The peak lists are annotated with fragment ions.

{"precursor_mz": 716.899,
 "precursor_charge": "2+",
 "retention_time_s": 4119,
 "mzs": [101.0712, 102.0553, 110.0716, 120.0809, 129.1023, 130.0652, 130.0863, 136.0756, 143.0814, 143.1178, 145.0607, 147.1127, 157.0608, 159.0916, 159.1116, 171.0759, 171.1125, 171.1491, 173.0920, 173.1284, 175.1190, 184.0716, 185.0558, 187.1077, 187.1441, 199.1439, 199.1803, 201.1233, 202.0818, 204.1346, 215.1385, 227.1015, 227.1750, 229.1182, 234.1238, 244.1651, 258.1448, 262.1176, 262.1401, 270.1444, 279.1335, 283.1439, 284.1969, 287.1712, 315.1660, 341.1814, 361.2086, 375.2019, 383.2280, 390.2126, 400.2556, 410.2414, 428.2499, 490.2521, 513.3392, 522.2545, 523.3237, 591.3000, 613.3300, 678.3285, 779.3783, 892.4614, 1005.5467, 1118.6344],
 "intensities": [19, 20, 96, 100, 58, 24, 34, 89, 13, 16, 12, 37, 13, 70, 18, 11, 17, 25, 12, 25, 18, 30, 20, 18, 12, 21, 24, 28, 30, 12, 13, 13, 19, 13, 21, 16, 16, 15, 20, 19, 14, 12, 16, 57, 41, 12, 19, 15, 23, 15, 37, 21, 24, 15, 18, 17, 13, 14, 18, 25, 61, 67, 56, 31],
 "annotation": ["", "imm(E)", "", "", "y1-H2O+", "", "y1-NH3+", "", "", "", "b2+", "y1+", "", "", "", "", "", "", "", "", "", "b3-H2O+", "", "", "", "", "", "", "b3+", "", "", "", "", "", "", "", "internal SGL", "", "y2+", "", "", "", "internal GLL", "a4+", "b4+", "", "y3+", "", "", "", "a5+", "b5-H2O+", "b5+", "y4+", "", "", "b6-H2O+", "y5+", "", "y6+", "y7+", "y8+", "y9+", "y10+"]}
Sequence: GSGLLLLTSTEVDK 99%
Mods: none
Chemical formula: C62H109N15O23
Cleavages seen: 12 of 13
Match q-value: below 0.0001
Source protein: Eukaryotic translation initiation factor 2A (eIF2A, Q9VNX8)
Location: 248-261
Protein's organism: Drosophila melanogaster
Neutral mass: 1431.783 Da
Residues the ladder does not order: G1-S2

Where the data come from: The analysed material came from Drosophila melanogaster. Proteins were digested with trypsin. Mass spectrometer: Q Exactive. Fragmentation method: HCD.